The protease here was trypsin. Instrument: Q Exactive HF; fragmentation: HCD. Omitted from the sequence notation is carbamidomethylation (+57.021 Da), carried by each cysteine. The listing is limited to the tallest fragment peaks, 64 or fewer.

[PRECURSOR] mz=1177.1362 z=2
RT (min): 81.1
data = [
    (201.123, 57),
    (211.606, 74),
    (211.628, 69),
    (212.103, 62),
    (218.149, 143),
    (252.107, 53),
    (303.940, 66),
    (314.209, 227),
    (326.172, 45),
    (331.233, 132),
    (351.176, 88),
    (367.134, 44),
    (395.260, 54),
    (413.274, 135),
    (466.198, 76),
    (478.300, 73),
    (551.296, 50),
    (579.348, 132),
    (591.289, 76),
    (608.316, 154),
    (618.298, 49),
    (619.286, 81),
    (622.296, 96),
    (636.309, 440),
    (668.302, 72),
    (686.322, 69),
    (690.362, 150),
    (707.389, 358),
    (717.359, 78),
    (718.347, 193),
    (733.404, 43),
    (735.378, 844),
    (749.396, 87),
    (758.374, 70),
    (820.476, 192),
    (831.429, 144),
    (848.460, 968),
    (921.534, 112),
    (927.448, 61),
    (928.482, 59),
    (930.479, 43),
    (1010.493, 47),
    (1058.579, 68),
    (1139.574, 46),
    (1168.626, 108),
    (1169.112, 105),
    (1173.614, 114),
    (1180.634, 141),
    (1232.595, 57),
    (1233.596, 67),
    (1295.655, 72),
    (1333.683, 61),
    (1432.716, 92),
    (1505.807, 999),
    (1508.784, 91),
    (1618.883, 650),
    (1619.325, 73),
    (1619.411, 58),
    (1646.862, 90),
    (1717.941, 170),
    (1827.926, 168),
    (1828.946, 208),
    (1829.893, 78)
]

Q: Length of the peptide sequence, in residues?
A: Residues: 21.

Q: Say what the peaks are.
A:
ion	m/z
y2 +AK	218.149
y3 +L	331.233
y4 +F	478.300
y5 +T	579.348
y7 +LQ	820.476
y8 +T	921.534
y10 +CV	1180.634
y11 +D	1295.655
y13 +PL	1505.807
y14 +L	1618.883
y15 +V	1717.941
b6	636.309
b7 +V	735.378
b8 +L	848.460
b10 +PL	1058.579
b11 +D	1173.614
b13 +CV	1432.716
b15 +TL	1646.862
y2-NH3	201.123
y3-NH3	314.209
b6-H2O	618.298
b6-NH3	619.286
b7-H2O	717.359
b7-NH3	718.347
b8-NH3	831.429
b9-NH3	928.482
b14-H2O(2+)	758.374
a6	608.316
parent-NH3(2+)	1168.626
internal NH	252.107
internal PLD	326.172
internal NHV	351.176
internal DNH	367.134

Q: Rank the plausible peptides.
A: IGVDNHVLPLDCVTLQTFLAK
P(correct): 99%

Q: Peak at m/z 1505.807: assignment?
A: At m/z 1505.807 the ion is y13, which denotes the last 13 residues (PLDCVTLQTFLAK), charge 1+.